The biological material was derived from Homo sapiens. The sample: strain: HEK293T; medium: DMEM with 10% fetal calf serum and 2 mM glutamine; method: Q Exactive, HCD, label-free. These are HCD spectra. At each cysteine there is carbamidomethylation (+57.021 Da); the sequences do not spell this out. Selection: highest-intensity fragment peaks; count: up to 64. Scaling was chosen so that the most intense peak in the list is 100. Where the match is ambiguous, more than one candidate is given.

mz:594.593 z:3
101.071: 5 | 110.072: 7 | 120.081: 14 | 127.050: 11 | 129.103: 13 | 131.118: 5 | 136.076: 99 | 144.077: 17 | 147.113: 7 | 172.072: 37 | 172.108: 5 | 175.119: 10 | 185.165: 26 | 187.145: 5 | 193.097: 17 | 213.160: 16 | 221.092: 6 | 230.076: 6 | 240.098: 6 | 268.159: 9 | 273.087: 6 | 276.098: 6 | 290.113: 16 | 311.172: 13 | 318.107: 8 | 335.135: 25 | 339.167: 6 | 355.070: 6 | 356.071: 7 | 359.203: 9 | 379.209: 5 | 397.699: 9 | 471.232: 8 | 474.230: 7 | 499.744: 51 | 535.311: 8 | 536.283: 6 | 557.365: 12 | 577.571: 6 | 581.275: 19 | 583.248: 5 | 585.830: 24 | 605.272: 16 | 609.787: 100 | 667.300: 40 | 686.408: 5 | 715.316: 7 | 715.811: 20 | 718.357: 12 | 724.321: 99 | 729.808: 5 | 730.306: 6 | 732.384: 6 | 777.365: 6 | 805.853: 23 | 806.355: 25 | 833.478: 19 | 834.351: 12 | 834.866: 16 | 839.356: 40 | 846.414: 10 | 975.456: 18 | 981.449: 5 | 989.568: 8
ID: NGYNDGYGFGSDRFGR (high)
Modifications: none; Formula: C77H104N24O26; Theoretical neutral mass: 1780.7554 Da; Share of listed intensity explained: 62%; Cleavages seen: 11 of 15; Species: Homo sapiens; Measured neutral mass: 1780.757 Da
Peak labels: {"609.787": "y11²⁺", "136.076": "imm Y", "724.321": "y13²⁺", "499.744": "y9²⁺", "667.300": "y12²⁺", "172.072": "b2", "806.355": "y14²⁺ 13C", "335.135": "b3", "805.853": "y14²⁺", "715.811": "y13-NH3²⁺", "581.275": "y10²⁺", "144.077": "a2", "193.097": "internal GY-CO", "120.081": "imm F", "175.119": "y1", "268.159": "y4²⁺", "397.699": "y7²⁺", "535.311": "y4", "471.232": "y8²⁺", "318.107": "b3-NH3", "715.316": "y13-H2O²⁺", "777.365": "y7-NH3", "230.076": "internal ND", "221.092": "internal GY", "981.449": "y9-NH3", "379.209": "y3"}
Probable second peptide in the scan: QAGVFEPTIVK/2 at m/z 594.84, with y1 147.113, y5 557.365, y6 686.408, y7 833.478, y9 989.568